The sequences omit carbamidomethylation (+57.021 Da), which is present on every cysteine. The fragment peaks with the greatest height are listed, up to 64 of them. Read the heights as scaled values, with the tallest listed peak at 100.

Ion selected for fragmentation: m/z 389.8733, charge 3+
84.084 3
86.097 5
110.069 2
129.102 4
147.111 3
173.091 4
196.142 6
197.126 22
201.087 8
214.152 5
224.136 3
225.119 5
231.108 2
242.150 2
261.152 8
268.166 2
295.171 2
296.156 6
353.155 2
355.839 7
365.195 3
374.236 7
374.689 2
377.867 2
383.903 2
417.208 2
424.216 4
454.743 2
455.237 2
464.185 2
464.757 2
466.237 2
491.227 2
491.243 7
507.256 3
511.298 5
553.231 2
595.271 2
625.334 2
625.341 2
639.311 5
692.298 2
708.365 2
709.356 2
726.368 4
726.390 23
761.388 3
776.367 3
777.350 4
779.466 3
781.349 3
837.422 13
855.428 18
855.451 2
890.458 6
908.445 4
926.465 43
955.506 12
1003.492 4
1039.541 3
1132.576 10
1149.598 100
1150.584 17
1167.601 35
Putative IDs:
1) QLAETNHLNK [0.99]
Mods: none
Intensity explained: 47%
Cleavages seen: 9 of 9
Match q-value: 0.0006
Precursor neutral mass: 1166.598 Da
Order not shown by the fragments: none
Fragment matches: y8 (926.465); parent (1167.601); y6 (726.390); y7 (855.428); y7-H2O (837.422); y2 (261.152); y3 (374.236); b3-NH3 (296.156); b6-H2O (639.311); b2-NH3 (225.119); y4 (511.298); a2 (214.152); immonium L/I (86.097); y1-H2O (129.102); b4-H2O (424.216); b7-NH3 (777.350); b9-H2O (1003.492); y8-H2O (908.445); internal NHL (365.195); y1 (147.111); b7-H2O (776.367); y9 (1039.541); b2-H2O (224.136); y6-NH3 (709.356); y5 (625.341); immonium H (110.069); b2 (242.150); internal TNH (353.155); internal TNHL (466.237); b3-H2O (295.171); y6-H2O (708.365)

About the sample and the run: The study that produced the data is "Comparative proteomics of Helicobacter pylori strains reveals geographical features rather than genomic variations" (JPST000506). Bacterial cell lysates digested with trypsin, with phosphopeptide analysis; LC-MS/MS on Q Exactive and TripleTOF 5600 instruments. The peptides result from digestion with trypsin.